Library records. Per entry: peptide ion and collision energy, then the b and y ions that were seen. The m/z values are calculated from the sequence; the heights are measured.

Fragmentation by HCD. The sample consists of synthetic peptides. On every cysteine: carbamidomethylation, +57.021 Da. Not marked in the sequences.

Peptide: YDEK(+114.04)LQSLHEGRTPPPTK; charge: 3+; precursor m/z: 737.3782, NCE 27
147.113 200 y1
279.098 290 b2
408.140 120 b3
442.266 150 y4
491.769 140 y9(2+)
539.319 120 y5
560.299 180 y10(2+)
616.841 130 y11(2+)
650.278 140 b4
660.357 500 y12(2+)
724.386 799 y13(2+)
763.362 190 b5
780.928 999 y14(2+)
836.408 120 b13(2+)
901.997 380 y15(2+)
966.518 400 y16(2+)
1024.032 609 y17(2+)
1032.511 170 b17(2+)

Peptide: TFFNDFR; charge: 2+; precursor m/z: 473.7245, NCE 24
175.119 10 y1
249.123 290 b2
322.187 190 y2
349.666 30 y5(2+)
396.192 10 b3
423.201 50 y6(2+)
437.214 30 y3
551.257 170 y4
698.326 999 y5
845.394 40 y6

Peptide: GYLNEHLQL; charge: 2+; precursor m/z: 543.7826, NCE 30
132.102 270 y1
221.092 669 b2
260.160 50 y2
334.176 160 b3
373.245 20 y3
433.740 140 y7(2+)
448.219 30 b4
510.303 190 y4
515.272 80 y8(2+)
639.346 160 y5
714.321 70 b6
753.389 869 y6
827.405 170 b7
866.473 999 y7
955.463 190 b8

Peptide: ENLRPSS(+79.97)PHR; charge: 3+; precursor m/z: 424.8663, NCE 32
175.119 999 y1
205.119 440 y3(2+)
244.093 100 b2
312.178 799 y2
380.661 90 y6(2+)
409.231 739 y3
515.253 180 y8(2+)
572.275 160 y9(2+)

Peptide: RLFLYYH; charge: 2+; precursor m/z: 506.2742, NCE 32
156.077 999 y1
319.140 180 y2
417.261 50 b3
482.203 30 y3
530.345 210 b4
693.408 430 b5
855.440 10 y6
856.472 450 b6

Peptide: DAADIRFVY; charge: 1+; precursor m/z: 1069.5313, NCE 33
182.081 60 y1
187.071 50 b2
258.108 40 b3
373.135 180 b4
486.219 50 b5
584.319 50 y4
642.321 100 b6
697.403 999 y5
789.389 40 b7
812.430 20 y6
888.457 40 b8
954.504 240 y8

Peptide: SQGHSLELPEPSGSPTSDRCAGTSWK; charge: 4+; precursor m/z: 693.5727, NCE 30
147.113 30 y1
333.192 30 y2
410.178 20 b4
420.224 20 y3
426.714 30 b8(2+)
475.241 90 b9(2+)
497.210 20 b5
539.762 40 b10(2+)
565.258 450 y16(3+)
610.294 50 b6
640.623 50 y18(3+)
678.318 10 y19(3+)
683.314 110 y12(2+)
721.332 40 y20(3+)
726.830 20 y13(2+)
739.337 230 b7
755.341 120 y14(2+)
798.857 200 y15(2+)
847.384 999 y16(2+)
852.421 470 b8
903.911 50 b18(2+)
911.905 60 y17(2+)
960.431 80 y18(2+)
965.462 30 y8
1078.516 110 b10
1365.622 20 y12

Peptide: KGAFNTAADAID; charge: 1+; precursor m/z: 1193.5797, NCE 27
518.272 90 b5
619.320 170 b6
690.357 310 b7
761.394 350 b8
876.421 709 b9
947.458 539 b10
1060.542 999 b11

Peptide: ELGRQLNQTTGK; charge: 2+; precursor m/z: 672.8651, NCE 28
147.113 200 y1
204.134 999 y2
305.182 799 y3
406.230 400 y4
608.344 799 y11(2+)
648.331 200 y6
697.399 400 b6
811.442 400 b7
939.501 400 b8
1040.548 400 b9
1141.596 599 b10
1198.617 400 b11

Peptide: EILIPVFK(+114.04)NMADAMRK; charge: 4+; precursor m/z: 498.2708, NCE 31
147.113 50 y1
243.134 90 b2
253.149 70 y4(2+)
303.214 30 y2
310.663 30 y5(2+)
346.181 50 y6(2+)
356.218 80 b3
411.702 30 y7(2+)
434.254 50 y3
442.553 30 y10(3+)
468.723 40 y8(2+)
469.302 50 b4
505.292 200 y4
507.927 999 y12(3+)
545.622 60 y13(3+)
566.355 20 b5
589.792 120 y9(2+)
620.318 450 y5
663.326 519 y10(2+)
691.356 260 y6
712.860 160 y11(2+)
761.387 509 y12(2+)
822.396 50 y7
936.439 90 y8

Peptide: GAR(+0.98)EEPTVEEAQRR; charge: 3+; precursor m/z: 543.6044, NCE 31
129.066 80 b2
175.119 30 y1
265.662 10 y4(2+)
286.151 30 b3
330.183 20 y5(2+)
394.704 20 y6(2+)
444.238 10 y7(2+)
494.762 30 y8(2+)
530.316 10 y4
543.289 929 y9(2+)
607.810 440 y10(2+)
659.358 10 y5
672.331 999 y11(2+)
750.874 40 y12(2+)

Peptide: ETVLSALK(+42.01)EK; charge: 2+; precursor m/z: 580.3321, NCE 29
147.113 50 y1
231.098 120 b2
276.155 50 y2
330.166 150 b3
415.753 60 y7(2+)
443.250 20 b4
446.261 160 y3
530.282 10 b5
559.345 180 y4
630.382 300 y5
717.414 999 y6
830.498 529 y7
929.567 200 y8

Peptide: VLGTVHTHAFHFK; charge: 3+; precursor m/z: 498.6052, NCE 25
213.160 80 b2
294.181 20 y2
512.759 40 y8(2+)
562.293 20 y9(2+)
612.817 30 y10(2+)
641.328 999 y11(2+)
649.346 10 y5
697.870 330 y12(2+)
786.405 10 y6
887.452 20 y7

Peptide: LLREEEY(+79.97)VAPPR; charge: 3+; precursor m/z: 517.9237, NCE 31
175.119 230 y1
185.116 260 y3(2+)
220.634 20 y4(2+)
227.175 40 b2
272.172 200 y2
369.224 999 y3
383.277 50 b3
385.706 20 b6(2+)
440.262 719 y4
507.221 200 b7(2+)
512.319 10 b4
539.330 270 y5
641.362 110 b5
663.298 220 y10(2+)
719.840 260 y11(2+)
770.404 400 b6
782.360 100 y6
1013.434 509 b7
1112.502 100 b8
1183.539 50 b9